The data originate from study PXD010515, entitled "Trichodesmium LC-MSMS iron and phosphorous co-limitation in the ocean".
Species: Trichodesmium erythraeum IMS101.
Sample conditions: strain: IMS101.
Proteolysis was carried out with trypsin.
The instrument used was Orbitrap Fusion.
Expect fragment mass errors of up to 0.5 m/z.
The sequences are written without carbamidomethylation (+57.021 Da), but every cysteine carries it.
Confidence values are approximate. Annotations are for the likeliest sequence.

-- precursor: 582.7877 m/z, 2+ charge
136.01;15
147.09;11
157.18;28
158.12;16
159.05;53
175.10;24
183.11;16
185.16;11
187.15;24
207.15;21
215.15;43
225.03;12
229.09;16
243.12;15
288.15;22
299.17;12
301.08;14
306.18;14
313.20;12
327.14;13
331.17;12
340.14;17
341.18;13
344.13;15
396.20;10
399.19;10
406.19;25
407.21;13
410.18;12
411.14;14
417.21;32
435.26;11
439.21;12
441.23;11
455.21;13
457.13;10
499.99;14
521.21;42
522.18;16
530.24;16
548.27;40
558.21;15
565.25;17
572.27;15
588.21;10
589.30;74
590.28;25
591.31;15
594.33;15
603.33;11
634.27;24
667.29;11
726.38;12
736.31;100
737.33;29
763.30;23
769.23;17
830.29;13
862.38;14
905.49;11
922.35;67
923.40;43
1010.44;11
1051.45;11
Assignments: 175.10 is y1, 288.15 is y2, 417.21 is y3, 589.30 is y5, 736.31 is y6, 922.35 is y7, 1051.45 is y8, 243.12 is b2, 399.19 is y3-18, 572.27 is y5-17, 225.03 is b2-18, 411.14 is b3-18, 558.21 is b4-18, 215.15 is a2, 159.05 is imm W, 590.28 is y5 isotope, 737.33 is y6 isotope, 923.40 is y7 isotope
What it could be:
#1 LEWFGDELR (very strong, 99%)
Modified residues: none; Elemental formula: C54H77N13O16; Calculated monoisotopic mass: 1163.5611 Da; Error: -0.2 ppm; Share of listed intensity explained: 45%; Residues the ladder does not order: G5-D6